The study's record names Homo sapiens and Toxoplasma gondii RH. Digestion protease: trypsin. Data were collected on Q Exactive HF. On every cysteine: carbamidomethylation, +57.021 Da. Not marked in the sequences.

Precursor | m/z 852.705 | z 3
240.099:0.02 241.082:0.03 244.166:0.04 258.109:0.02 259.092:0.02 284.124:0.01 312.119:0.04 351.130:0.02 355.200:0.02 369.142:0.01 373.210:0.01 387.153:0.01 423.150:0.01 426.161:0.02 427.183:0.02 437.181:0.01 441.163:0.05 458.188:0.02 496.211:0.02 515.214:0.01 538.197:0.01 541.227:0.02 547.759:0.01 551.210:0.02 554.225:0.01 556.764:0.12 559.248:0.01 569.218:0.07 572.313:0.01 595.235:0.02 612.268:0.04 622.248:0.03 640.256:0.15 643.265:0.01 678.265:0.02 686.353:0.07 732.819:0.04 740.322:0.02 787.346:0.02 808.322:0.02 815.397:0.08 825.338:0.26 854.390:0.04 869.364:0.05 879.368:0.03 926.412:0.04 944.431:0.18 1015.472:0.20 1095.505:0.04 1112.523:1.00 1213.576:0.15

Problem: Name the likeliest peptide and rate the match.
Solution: [Gln->pyro-Glu]-QAEEQANASQSSETPAEENAQEPK
How sure: 0.99

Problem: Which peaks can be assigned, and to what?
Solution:
244.166	y2
373.210	y3
572.313	y5
686.353	y6
815.397	y7
944.431	y8
1015.472	y9
1112.523	y10
556.764	y10 2+
1213.576	y11
312.119	b3
441.163	b4
569.218	b5
640.256	b6
825.338	b8
355.200	y3-H2O
926.412	y8-H2O
1095.505	y10-NH3
547.759	y10-H2O 2+
423.150	b4-H2O
551.210	b5-H2O
622.248	b6-H2O
808.322	b8-NH3
284.124	a3
541.227	a5
612.268	a6
240.099	internal EQ-H2O
241.082	internal EE-H2O
258.109	internal EQ
259.092	internal EE
369.142	internal EEQ-H2O
387.153	internal EEQ
427.183	internal PAEE
458.188	internal AEEQ

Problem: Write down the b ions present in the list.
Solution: b3, b4, b5, b6 and b8.

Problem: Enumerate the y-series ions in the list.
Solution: y2, y3, y5, y6, y7, y8, y9, y10 and y11.

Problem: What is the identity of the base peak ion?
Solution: You are looking at y10 at m/z 1112.523, which corresponds to the last 10 residues (PAEENAQEPK), charge 1+.